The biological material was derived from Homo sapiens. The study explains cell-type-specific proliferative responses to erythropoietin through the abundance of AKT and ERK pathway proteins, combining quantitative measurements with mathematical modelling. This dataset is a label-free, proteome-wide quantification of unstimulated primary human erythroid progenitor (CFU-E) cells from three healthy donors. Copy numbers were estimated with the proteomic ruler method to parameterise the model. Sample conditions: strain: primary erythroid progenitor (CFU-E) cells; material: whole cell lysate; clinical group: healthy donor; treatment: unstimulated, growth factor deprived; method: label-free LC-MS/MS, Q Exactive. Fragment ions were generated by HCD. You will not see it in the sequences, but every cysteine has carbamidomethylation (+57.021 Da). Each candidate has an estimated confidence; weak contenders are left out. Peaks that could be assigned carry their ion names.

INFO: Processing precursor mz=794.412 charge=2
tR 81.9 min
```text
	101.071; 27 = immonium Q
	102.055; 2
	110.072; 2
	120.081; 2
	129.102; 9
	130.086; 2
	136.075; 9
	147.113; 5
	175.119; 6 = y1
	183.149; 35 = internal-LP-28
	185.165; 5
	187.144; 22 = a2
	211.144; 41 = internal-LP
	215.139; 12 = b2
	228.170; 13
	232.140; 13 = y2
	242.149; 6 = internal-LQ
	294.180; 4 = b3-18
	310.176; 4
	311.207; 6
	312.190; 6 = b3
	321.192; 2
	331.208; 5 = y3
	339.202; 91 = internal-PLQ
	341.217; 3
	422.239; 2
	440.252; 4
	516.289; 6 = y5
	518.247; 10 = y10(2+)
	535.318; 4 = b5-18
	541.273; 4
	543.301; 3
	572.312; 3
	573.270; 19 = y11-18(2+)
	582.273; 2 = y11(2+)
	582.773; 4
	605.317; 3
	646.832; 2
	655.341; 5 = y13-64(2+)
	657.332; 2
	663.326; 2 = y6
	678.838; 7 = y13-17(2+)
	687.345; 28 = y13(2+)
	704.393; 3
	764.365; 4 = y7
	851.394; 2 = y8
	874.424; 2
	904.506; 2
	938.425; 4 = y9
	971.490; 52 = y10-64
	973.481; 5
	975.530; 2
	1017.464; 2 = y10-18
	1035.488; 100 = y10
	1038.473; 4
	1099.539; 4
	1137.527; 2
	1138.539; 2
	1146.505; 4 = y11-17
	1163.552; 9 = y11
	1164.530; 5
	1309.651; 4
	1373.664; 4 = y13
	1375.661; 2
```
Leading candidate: TLPLQPSSTM(+15.99)GQVGR
Certainty: 99%
Chemical formula: C66H114N20O23S | Share of listed intensity explained: 81% | Protein: Bcl-2 homologous antagonist/killer (BAK1, Q16611) | Neutral mass: 1586.809 Da | Residues whose order the peaks leave open: T1-L2, G11-Q12